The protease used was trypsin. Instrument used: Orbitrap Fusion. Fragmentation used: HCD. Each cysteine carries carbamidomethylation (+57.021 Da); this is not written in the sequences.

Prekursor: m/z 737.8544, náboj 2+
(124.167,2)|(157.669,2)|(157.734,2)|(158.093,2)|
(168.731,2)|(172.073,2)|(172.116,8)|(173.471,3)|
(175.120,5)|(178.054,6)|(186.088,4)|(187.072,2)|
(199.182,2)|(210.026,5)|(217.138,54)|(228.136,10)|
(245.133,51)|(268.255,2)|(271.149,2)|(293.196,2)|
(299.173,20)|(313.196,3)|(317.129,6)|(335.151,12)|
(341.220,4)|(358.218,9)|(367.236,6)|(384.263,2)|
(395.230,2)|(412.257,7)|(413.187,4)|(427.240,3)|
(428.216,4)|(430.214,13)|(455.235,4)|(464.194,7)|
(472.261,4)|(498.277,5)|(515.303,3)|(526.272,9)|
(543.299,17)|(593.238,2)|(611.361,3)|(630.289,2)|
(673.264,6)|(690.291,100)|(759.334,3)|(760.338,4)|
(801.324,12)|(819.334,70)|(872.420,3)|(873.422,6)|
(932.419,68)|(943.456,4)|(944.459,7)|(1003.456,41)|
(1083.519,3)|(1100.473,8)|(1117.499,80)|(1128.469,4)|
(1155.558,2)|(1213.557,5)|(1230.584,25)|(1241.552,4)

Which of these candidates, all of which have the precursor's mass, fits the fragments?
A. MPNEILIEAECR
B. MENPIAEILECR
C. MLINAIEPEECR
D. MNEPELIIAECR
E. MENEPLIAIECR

Best fit: C
Series b and y, matched ions: 3 for A, 3 for B, 14 for C, 3 for D and 3 for E.

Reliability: confident
Interpreted peaks:
m/z 690.291: y5
m/z 1117.499: y9
m/z 819.334: y6
m/z 932.419: y7
m/z 217.138: a2
m/z 245.133: b2
m/z 1003.456: y8
m/z 1230.584: y10
m/z 299.173: internal-INA
m/z 543.299: b5
m/z 801.324: y6-H2O
m/z 335.151: y2
m/z 228.136: internal-IN
m/z 526.272: b5-NH3
m/z 358.218: b3
m/z 1100.473: y9-NH3
m/z 412.257: internal-LINA
m/z 464.194: y3
m/z 673.264: y5-NH3
m/z 175.120: y1
m/z 1213.557: y10-NH3
m/z 341.220: internal-LIN
m/z 186.088: internal-NA
m/z 472.261: b4
m/z 455.235: b4-NH3
m/z 428.216: internal-NAIE
m/z 515.303: a5
m/z 158.093: y1-NH3
m/z 593.238: y4